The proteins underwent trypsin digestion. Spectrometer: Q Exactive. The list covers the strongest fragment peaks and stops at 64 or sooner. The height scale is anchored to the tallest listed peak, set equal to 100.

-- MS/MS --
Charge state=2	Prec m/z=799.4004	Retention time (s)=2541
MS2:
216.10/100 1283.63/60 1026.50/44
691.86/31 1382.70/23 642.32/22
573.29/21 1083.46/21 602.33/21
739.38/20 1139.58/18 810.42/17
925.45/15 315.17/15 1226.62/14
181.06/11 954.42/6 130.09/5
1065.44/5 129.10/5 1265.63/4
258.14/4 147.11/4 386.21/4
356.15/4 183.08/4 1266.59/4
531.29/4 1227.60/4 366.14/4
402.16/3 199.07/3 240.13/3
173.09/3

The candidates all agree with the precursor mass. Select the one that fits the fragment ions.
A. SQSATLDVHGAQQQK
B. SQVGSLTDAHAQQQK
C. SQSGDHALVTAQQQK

B, i.e. SQVGSLTDAHAQQQK. Number of matched b and y ions: 6 for A, 15 for B and 6 for C.

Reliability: 0.99
Annotated peaks:
ion	m/z
b2	216.10
y12	1283.63
y9	1026.50
y13++	691.86
y13	1382.70
y12++	642.32
y5	602.33
y6	739.38
y10	1139.58
y7	810.42
y8	925.45
b3	315.17
y11	1226.62
y1-NH3	130.09
y1-H2O	129.10
y12-H2O	1265.63
y2-NH3	258.14
y1	147.11
y3-NH3	386.21
y4	531.29
b2-NH3	199.07